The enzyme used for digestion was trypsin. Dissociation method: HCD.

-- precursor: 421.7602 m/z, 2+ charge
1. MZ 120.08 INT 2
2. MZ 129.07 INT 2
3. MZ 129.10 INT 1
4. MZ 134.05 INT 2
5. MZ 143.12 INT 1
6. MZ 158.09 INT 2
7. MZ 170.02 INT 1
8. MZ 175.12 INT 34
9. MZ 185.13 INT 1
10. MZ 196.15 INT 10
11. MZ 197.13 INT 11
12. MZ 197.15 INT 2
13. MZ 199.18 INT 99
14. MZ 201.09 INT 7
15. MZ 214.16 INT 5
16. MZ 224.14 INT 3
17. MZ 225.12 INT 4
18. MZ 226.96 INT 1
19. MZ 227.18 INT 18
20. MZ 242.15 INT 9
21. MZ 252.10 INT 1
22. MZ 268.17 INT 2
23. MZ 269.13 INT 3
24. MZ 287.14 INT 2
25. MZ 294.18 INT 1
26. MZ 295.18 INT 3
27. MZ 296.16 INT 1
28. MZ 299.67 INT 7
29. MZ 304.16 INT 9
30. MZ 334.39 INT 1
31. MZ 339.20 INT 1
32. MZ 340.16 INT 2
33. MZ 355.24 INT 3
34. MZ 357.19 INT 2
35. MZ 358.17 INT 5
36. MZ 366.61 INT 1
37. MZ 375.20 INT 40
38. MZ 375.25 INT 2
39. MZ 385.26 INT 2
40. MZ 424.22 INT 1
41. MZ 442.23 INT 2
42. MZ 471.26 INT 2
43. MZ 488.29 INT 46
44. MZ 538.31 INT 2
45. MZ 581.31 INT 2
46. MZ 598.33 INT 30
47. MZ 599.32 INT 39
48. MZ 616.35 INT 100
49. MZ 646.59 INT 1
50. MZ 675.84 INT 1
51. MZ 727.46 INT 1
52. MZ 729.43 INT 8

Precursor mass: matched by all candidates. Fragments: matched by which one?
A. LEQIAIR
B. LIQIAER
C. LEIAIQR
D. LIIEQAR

Best fit: B
b and y ions matched in the spectrum: 2 for A, 8 for B, 2 for C and 4 for D.

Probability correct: 0.99
Interpreted peaks: 616.35 [y(5)]; 199.18 [a(2)]; 488.29 [y(4)]; 375.20 [y(3)]; 599.32 [y(5)-17]; 175.12 [y(1)]; 598.33 [y(5)-18]; 227.18 [b(2)]; 242.15 [int. IQ]; 304.16 [y(2)]; 729.43 [y(6)]; 299.67 [y(5)-18(2+)]; 201.09 [int. AE]; 214.16 [int. IQ-28]; 358.17 [y(3)-17]; 355.24 [b(3)]; 158.09 [y(1)-17]; 287.14 [y(2)-17]; 471.26 [y(4)-17]; 442.23 [int. QIAE]; 357.19 [y(3)-18]; 185.13 [int. IA]